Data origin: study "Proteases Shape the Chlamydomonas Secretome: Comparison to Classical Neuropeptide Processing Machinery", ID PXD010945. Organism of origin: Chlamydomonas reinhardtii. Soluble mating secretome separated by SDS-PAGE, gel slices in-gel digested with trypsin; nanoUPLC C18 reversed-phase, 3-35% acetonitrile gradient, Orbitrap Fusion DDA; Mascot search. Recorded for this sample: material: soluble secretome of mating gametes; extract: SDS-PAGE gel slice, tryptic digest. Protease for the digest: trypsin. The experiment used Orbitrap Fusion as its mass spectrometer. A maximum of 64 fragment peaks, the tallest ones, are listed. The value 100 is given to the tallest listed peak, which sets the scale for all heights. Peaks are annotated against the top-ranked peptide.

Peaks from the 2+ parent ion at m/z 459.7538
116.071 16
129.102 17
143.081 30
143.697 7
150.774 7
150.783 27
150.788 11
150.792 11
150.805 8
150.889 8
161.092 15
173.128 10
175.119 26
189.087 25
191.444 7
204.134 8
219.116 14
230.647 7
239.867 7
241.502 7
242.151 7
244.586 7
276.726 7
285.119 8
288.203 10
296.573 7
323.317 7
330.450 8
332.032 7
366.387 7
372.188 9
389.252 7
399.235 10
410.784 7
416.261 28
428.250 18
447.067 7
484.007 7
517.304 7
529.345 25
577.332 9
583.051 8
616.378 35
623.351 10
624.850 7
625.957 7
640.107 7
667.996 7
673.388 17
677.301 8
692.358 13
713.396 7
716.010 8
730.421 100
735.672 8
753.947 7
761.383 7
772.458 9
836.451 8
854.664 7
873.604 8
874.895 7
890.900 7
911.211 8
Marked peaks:
730.421 → y6
616.378 → y5
416.261 → y3
175.119 → y1
189.087 → b2
529.345 → y4
161.092 → a2
288.203 → y2
399.235 → y3-NH3
285.119 → b3-H2O
713.396 → y6-NH3
Top hit: STNSIQIR
Conf.: confident, 99%
PTMs: none; Protein match: Coatomer subunit alpha (CHLRE_13g565850v5, A0A2K3CZA0); Protein positions: 432-439; Taxon: Chlamydomonas reinhardtii; Measured neutral mass: 917.493 Da; Order taken from the database: S1-T2